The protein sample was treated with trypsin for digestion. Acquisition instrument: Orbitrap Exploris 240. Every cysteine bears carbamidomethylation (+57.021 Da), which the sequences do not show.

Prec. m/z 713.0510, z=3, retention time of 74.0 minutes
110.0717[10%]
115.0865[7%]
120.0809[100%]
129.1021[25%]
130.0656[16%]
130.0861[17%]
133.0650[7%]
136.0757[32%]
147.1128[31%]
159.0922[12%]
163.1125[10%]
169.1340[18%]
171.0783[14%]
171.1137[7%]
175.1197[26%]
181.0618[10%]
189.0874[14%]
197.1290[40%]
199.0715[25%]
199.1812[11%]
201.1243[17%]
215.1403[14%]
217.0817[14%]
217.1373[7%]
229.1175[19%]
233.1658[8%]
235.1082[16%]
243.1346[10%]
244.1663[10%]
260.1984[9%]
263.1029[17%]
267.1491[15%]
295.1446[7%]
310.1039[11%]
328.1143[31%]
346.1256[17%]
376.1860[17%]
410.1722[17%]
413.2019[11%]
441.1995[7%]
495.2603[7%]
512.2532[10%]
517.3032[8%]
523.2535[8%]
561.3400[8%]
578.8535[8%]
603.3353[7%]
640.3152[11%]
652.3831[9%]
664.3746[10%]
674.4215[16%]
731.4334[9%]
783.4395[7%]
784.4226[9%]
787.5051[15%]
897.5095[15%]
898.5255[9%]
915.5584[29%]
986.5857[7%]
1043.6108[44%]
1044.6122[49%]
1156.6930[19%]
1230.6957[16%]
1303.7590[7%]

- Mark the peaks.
  y1 147.1128
y2 260.1984
y5 603.3353
y6 731.4334
y8 915.5584
y9 986.5857
y10 1043.6108
y11 1156.6930
y11^2 578.8535
y12 1303.7590
y12^2 652.3831
y14^2 783.4395
b2 217.0817
b3 346.1256
y1-H2O 129.1021
y1-NH3 130.0861
y8-NH3 898.5255
b2-H2O 199.0715
b3-H2O 328.1143
b4-H2O 441.1995
a2 189.0874
internal-LG 171.1137
internal-ID-CO 201.1243
internal-EI-CO 215.1403
internal-ID 229.1175
internal-DF-CO 235.1082
internal-EI 243.1346
internal-DF 263.1029
internal-FF-CO 267.1491
internal-FF 295.1446
internal-IDF 376.1860
internal-DFF 410.1722
internal-IDFF 523.2535
Imm-F 120.0809
y10+i 1044.6122

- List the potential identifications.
  * ESEIIDFFLGAALKDEVLK - very high

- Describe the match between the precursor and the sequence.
  By calculation the m/z is 713.0524, which means an error of -2.0 ppm.

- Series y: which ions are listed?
  y1, y2, y5, y6, y8, y9, y10, y11, y12 and y14.